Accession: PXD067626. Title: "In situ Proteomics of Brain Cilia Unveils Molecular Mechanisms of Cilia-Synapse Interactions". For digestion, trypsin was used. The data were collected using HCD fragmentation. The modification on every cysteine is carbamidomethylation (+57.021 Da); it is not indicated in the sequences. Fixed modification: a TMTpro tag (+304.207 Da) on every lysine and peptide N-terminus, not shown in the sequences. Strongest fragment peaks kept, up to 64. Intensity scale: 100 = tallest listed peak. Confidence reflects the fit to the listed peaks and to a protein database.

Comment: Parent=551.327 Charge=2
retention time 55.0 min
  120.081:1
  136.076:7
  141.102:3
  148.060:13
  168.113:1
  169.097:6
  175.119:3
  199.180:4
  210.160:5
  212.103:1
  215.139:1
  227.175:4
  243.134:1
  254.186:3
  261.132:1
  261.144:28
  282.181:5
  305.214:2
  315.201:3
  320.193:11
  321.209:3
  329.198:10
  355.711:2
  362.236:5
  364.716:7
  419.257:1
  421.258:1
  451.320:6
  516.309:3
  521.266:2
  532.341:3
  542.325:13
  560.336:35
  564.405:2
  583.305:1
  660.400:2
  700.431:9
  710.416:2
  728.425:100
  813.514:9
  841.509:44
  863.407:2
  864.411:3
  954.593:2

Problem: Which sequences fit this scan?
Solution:
#1 GPTPAILE	99%

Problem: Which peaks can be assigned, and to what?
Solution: internal PA-28 141.10, y1 148.06, internal PA 169.10, internal IL-28 199.18, internal IL 227.18, y2-18 243.13, y2 261.14, internal PAI 282.18, tag ion 305.21, b1 362.24, a3 532.34, b3 560.34, a5 700.43, b5-18 710.42, b5 728.43, a6 813.51, b6 841.51, b7 954.59